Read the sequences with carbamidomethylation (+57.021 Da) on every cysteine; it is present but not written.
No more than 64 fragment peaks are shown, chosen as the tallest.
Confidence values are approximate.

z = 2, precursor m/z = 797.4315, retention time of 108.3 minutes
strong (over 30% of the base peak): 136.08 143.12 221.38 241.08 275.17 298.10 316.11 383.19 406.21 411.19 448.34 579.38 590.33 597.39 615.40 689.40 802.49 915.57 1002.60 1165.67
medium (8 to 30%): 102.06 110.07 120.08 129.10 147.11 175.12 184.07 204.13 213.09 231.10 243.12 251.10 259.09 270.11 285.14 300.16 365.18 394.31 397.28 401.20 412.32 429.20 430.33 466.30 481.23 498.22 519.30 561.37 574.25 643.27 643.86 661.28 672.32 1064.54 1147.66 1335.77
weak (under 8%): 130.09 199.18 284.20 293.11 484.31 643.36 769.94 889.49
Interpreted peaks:
147.11  y1
204.13  y2
275.17  y3
406.21  y4
519.30  y5
590.33  y6
689.40  y7
802.49  y8
915.57  y9
1002.60  y10
1165.67  y11
1335.77  y13
259.09  b2
316.11  b3
429.20  b4
129.10  y1-H2O
130.09  y1-NH3
1147.66  y11-H2O
241.08  b2-H2O
298.10  b3-H2O
411.19  b4-H2O
574.25  b5-H2O
661.28  b6-H2O
102.06  a1
231.10  a2
401.20  a4
251.10  YS internal
284.20  LVA internal
300.16  EGI internal
397.28  ILVA internal
136.08  immonium Y
ID: EEGIYSILVALMAGK
P(correct): 0.99
Elemental formula: C72H120N16O22S
Precursor error: +0.0 ppm
Explained intensity: 60%
Backbone bonds with an ion: 13 of 14
Protein's organism: Homo sapiens
Order not shown by the fragments: none

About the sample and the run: The sample under study is from Homo sapiens. The sample: material: bladder tissue; method: LC-MS/MS, Q Exactive HF. Digestion protease: trypsin. Fragmented using HCD.